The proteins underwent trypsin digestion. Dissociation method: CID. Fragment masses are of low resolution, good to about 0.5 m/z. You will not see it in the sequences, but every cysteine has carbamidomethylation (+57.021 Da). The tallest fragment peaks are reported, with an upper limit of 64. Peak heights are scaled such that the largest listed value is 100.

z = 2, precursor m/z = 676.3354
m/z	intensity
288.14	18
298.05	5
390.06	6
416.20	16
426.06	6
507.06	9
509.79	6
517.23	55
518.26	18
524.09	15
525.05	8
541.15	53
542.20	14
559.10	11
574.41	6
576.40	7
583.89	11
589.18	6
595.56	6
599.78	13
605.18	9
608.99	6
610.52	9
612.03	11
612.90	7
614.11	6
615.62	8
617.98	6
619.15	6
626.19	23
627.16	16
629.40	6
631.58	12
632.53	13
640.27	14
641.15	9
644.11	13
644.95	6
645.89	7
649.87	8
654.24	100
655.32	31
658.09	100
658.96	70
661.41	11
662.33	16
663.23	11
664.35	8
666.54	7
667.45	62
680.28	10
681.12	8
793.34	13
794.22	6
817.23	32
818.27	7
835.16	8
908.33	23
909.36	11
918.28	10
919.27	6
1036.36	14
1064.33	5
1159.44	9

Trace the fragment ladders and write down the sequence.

The precursor sits at m/z 676.3354 with charge 2+, so the neutral mass is 1350.656 Da.

y ions: C-terminus first, starting mass water plus a proton (19.018):
y2 288.14: +269.12 = a gap that could be L/I + R
y3 416.20: +128.06 = K/Q
y4 517.23: +101.03 = T
y5 680.28: +163.05 = Y
y6 793.34: +113.06 = L/I
y7 908.33: +114.99 = D
y8 1036.36: +128.03 = K/Q
Delta mass, final y ion to intact peptide (MH+): 315.30 = a gap that could be E + W

Start at 1.007 (a proton) and follow the b series from the N-terminus:
b 559.10: +558.09 = unidentified residues
b 835.16: +276.06 = a gap that could be E + F, or E + M(+15.99), or L/I + Y
b 1064.33: +229.17 = a gap that could be D + N, or K/Q + T
The whole peptide (MH+ - H2O) lies 269.32 above the last b ion, matching a gap that could be L/I + R

Together the steps give [315.30](K/Q)DLYT(K/Q)[269.12], with each open stretch written as its mass. Read L as L or I.

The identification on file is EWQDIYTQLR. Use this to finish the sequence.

315.30 = EW (calculated 315.122)
269.12 = LR (calculated 269.185)
The peptide's calculated mass is 1350.657 Da.

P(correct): 0.99
Explained peaks: y2 at 288.14, y3 at 416.20, y4 at 517.23, y5 at 680.28, y6 at 793.34, y7 at 908.33, y8 at 1036.36, b4 at 559.10, b6 at 835.16, b8 at 1064.33, b2-H2O at 298.05, b3-H2O at 426.06, b4-H2O at 541.15, b5-H2O at 654.24, b6-H2O at 817.23, b7-H2O at 918.28, b9-H2O at 1159.44, prec-H2O++ at 667.45, y4 M+1 at 518.26, b5-H2O M+1 at 655.32, y6 M+1 at 794.22, y7 M+1 at 909.36